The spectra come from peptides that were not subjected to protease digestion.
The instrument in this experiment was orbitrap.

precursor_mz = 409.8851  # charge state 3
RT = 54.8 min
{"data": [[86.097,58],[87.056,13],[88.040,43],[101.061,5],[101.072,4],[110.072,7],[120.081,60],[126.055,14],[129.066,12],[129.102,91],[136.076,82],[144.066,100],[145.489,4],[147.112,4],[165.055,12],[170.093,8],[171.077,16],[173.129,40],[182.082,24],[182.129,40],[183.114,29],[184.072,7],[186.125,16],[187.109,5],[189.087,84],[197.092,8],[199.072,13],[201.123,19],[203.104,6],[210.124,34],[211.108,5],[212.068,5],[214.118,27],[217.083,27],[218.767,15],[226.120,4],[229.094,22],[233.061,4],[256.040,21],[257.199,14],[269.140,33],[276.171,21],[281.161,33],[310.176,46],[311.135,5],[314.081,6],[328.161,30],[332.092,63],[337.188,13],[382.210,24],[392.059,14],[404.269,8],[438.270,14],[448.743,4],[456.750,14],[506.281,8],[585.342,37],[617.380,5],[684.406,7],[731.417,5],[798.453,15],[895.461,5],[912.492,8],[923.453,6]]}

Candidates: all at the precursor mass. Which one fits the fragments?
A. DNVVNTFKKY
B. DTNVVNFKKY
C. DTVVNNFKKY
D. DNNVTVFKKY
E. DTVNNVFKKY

DTVNNVFKKY, candidate E. Ion matches (b and y): 4 for A, 7 for B, 8 for C, 5 for D and 10 for E.

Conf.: high, 99%
Annotated peaks:
* 182.082 = y1
* 310.176 = y2
* 438.270 = y3
* 585.342 = y4
* 684.406 = y5
* 798.453 = y6
* 912.492 = y7
* 456.750 = y7^2
* 506.281 = y8^2
* 217.083 = b2
* 895.461 = y7-17
* 199.072 = b2-18
* 88.040 = a1
* 189.087 = a2
* 328.161 = internal VNN
* 87.056 = imm(N)
* 120.081 = imm(F)
* 136.076 = imm(Y)